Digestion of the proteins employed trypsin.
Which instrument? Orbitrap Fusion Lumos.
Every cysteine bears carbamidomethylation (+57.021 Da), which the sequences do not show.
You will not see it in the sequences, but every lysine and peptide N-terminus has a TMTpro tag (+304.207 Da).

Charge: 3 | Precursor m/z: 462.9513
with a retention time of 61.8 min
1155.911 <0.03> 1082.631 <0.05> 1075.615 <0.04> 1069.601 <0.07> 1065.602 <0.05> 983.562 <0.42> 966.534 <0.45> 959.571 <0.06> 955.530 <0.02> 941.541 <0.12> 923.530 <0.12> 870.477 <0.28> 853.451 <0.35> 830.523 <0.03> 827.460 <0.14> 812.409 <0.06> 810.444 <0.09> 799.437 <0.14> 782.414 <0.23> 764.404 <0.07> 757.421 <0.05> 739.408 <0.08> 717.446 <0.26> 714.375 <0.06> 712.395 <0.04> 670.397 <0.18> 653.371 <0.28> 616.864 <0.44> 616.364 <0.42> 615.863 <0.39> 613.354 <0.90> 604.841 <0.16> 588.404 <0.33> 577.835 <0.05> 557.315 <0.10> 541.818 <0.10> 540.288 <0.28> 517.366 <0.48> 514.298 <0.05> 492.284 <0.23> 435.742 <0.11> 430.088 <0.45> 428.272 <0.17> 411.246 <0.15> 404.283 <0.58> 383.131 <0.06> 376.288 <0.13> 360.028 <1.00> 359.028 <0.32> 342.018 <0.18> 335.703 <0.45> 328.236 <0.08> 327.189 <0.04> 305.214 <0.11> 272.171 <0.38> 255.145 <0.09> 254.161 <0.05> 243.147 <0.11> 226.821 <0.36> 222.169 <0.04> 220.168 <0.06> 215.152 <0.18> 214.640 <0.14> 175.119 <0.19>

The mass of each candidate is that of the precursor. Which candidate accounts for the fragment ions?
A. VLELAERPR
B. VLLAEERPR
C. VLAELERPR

It's C: VLAELERPR. How many b and y ions match? 13 for A, 13 for B and 18 for C.

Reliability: 99%
Ions assigned:
ion	m/z
y1	175.12
y3++	214.64
y2-H2O	254.16
y2-NH3	255.15
y2	272.17
cleaved tag	305.21
y5-NH3++	327.19
y5++	335.70
a1	376.29
b1	404.28
y3-NH3	411.25
y3	428.27
y7++	435.74
y8++	492.28
b2	517.37
y4-NH3	540.29
y4	557.32
b3	588.40
y5-NH3	653.37
y5	670.40
b4	717.45
y6-NH3	782.41
y6	799.44
b5	830.52
y7-NH3	853.45
y7	870.48
b6	959.57
y8-NH3	966.53
y8	983.56